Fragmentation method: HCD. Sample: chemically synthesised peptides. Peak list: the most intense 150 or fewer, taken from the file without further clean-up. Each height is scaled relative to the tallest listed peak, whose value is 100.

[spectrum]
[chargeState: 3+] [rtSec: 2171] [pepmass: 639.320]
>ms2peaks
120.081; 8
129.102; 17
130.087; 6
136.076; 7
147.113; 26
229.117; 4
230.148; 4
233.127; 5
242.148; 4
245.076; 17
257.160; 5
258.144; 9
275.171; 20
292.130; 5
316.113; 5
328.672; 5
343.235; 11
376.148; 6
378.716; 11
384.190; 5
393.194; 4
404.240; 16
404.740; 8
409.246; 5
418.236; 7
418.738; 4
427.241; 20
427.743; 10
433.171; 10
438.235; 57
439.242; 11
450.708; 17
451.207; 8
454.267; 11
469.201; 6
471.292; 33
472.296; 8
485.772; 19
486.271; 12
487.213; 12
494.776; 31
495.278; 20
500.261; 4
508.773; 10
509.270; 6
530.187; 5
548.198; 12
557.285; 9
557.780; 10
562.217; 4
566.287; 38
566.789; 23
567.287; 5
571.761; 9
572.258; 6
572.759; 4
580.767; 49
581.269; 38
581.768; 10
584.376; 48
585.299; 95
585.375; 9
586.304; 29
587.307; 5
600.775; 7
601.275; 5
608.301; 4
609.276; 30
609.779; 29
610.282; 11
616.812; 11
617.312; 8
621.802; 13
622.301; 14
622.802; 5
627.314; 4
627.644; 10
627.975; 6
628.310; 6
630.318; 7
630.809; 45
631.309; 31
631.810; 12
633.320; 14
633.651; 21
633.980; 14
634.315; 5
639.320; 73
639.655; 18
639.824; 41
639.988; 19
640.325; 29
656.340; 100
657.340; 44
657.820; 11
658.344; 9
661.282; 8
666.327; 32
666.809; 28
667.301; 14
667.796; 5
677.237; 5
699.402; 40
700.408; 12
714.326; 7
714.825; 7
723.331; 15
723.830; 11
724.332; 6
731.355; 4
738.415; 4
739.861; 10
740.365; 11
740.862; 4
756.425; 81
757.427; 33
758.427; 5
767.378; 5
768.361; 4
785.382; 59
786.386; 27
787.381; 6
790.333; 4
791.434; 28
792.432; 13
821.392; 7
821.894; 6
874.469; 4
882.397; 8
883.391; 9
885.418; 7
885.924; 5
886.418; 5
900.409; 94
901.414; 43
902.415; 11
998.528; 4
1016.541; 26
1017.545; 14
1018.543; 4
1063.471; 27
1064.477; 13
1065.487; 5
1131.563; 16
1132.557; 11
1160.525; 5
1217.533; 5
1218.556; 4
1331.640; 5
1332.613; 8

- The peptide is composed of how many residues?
  Residues: 16.

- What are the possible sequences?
  KTLQIDGPYDEAFYQK (secure)

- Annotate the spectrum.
  147.113 is y_1, 275.171 is y_2, 438.235 is y_3, 585.299 is y_4, 656.340 is y_5, 328.672 is y_5^2+, 785.382 is y_6, 393.194 is y_6^2+, 900.409 is y_7, 450.708 is y_7^2+, 1063.471 is y_8, 1160.525 is y_9, 580.767 is y_9^2+, 609.276 is y_10^2+, 723.331 is y_12^2+, 230.148 is b_2, 343.235 is b_3, 471.292 is b_4, 584.376 is b_5, 699.402 is b_6, 756.425 is b_7, 378.716 is b_7^2+, 427.241 is b_8^2+, 1016.541 is b_9, 508.773 is b_9^2+, 1131.563 is b_10, 566.287 is b_10^2+, 630.809 is b_11^2+, 1331.640 is b_12, 666.327 is b_12^2+, 739.861 is b_13^2+, 821.392 is b_14^2+, 885.418 is b_15^2+, 129.102 is y_1-18, 130.087 is y_1-17, 257.160 is y_2-18, 258.144 is y_2-17, 767.378 is y_6-18, 768.361 is y_6-17, 384.190 is y_6-18^2+, 882.397 is y_7-18, 571.761 is y_9-18^2+, 714.326 is y_12-18^2+, 714.825 is y_12-17^2+, 454.267 is b_4-17, 738.415 is b_7-18, 418.236 is b_8-18^2+, 998.528 is b_9-18, 500.261 is b_9-17^2+, 557.285 is b_10-18^2+, 557.780 is b_10-17^2+, 621.802 is b_11-18^2+, 622.301 is b_11-17^2+, 657.820 is b_12-17^2+, 633.320 is precursor-18^3+, 639.320 is precursor^3+, 229.117 is internal ID, 242.148 is internal LQ, 245.076 is internal DE, 292.130 is internal YQ, 316.113 is internal DEA, 376.148 is internal PYD, 433.171 is internal DGPY, 120.081 is immonium F, 136.076 is immonium Y, 418.738 is b_8-18^2+ isotope, 427.743 is b_8^2+ isotope, 439.242 is y_3 isotope, 451.207 is y_7^2+ isotope, 472.296 is b_4 isotope, 566.789 is b_10^2+ isotope, 567.287 is b_10^2+ 2nd isotope, 572.258 is y_9-18^2+ isotope, 572.759 is y_9-18^2+ 2nd isotope, 581.269 is y_9^2+ isotope, 581.768 is y_9^2+ 2nd isotope, 585.375 is b_5 isotope, 586.304 is y_4 isotope, 587.307 is y_4 2nd isotope, 609.779 is y_10^2+ isotope, 610.282 is y_10^2+ 2nd isotope, 622.802 is b_11-17^2+ isotope, 631.309 is b_11^2+ isotope, 631.810 is b_11^2+ 2nd isotope, 633.651 is precursor-18^3+ isotope, 633.980 is precursor-18^3+ 2nd isotope, 634.315 is precursor-18^3+ 3rd isotope, 639.655 is precursor^3+ isotope, 639.988 is precursor^3+ 2nd isotope, 640.325 is precursor^3+ 3rd isotope, 657.340 is y_5 isotope, 658.344 is y_5 2nd isotope, 700.408 is b_6 isotope, 723.830 is y_12^2+ isotope, 724.332 is y_12^2+ 2nd isotope, 740.365 is b_13^2+ isotope, 740.862 is b_13^2+ 2nd isotope, 757.427 is b_7 isotope, 758.427 is b_7 2nd isotope, 786.386 is y_6 isotope, 821.894 is b_14^2+ isotope, 885.924 is b_15^2+ isotope, 886.418 is b_15^2+ 2nd isotope, 901.414 is y_7 isotope, 902.415 is y_7 2nd isotope, 1017.545 is b_9 isotope, 1018.543 is b_9 2nd isotope, 1064.477 is y_8 isotope, 1065.487 is y_8 2nd isotope